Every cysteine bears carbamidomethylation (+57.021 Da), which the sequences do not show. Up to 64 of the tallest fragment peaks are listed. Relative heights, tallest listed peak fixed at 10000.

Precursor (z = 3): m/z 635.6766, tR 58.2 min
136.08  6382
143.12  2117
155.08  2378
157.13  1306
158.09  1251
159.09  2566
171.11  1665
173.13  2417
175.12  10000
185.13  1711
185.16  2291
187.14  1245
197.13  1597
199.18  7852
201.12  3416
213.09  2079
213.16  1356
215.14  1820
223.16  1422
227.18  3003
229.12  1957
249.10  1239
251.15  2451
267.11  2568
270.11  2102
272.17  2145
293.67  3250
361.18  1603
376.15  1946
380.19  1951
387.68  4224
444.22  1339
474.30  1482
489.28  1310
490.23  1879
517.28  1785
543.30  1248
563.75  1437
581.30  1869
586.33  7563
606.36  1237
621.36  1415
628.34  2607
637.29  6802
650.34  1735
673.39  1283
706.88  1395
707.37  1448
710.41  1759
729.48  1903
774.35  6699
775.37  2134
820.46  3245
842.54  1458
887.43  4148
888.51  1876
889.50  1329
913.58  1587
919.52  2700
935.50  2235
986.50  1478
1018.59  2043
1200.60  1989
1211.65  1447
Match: LLEHLVDVVLHFEGER (prob. 99%)
Mods: none; Elemental formula: C87H137N23O25; Theoretical neutral mass: 1904.0156 Da; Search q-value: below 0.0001; Source protein: DNA repair protein RadA (radA, Q0RBN3); Position in protein: 255-270; Taxon: Frankia alni; Measured neutral mass: 1904.008 Da
Assignments: 175.12 -> y1; 199.18 -> a2; 637.29 -> y5; 774.35 -> y6; 387.68 -> y6^2; 887.43 -> y7; 820.46 -> b7; 227.18 -> b2; 919.52 -> b8; 267.11 -> EH internal; 251.15 -> HL internal; 185.16 -> LV-CO internal; 1018.59 -> b9; 1200.60 -> y10; 380.19 -> LEH internal; 490.23 -> y4; 517.28 -> y13^3; 650.34 -> y11^2; 361.18 -> y3; 986.50 -> y8; 223.16 -> HL-CO internal; 706.88 -> y12^2; 213.16 -> LV internal; 444.22 -> y7^2; 158.09 -> y1-NH3; 543.30 -> y9^2; 249.10 -> EH-H2O internal; 606.36 -> b5

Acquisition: The origin of the sample is Frankia alni ACN14a. Digestion was done with trypsin. Acquired on Q Exactive.